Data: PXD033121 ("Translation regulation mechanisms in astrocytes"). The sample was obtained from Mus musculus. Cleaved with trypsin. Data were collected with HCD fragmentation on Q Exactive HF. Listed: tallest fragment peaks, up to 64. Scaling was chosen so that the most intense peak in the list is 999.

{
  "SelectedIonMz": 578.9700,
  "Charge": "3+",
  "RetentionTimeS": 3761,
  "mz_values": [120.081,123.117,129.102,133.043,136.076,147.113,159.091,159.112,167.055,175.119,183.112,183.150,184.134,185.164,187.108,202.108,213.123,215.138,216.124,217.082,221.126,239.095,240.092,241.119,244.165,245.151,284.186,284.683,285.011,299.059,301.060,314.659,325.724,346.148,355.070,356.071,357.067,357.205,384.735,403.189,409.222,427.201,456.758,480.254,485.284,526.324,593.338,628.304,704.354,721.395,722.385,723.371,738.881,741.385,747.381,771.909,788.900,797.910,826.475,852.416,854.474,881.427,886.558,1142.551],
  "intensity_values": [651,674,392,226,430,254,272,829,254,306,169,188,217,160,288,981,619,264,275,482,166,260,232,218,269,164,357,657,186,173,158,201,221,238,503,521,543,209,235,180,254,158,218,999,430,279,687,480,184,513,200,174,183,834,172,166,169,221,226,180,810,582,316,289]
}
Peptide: [Acetyl]-VTNRDIIC[Carbamidomethyl]QIAYAR (70%) or another sequence or form (30%)
Observed mass: 1733.888 Da
Annotated peaks: {"y1": 175.119, "y3": 409.222, "y4": 480.254, "y5": 593.338, "y6": 721.395, "y7": 881.427, "b5": 628.304, "b5++": 314.659, "b6": 741.385, "b7": 854.474, "b9": 1142.551, "y13-NH3++": 788.900, "b6-H2O": 723.371, "a2": 215.138, "a7": 826.475, "immonium C(cam)": 133.043, "immonium Y": 136.076}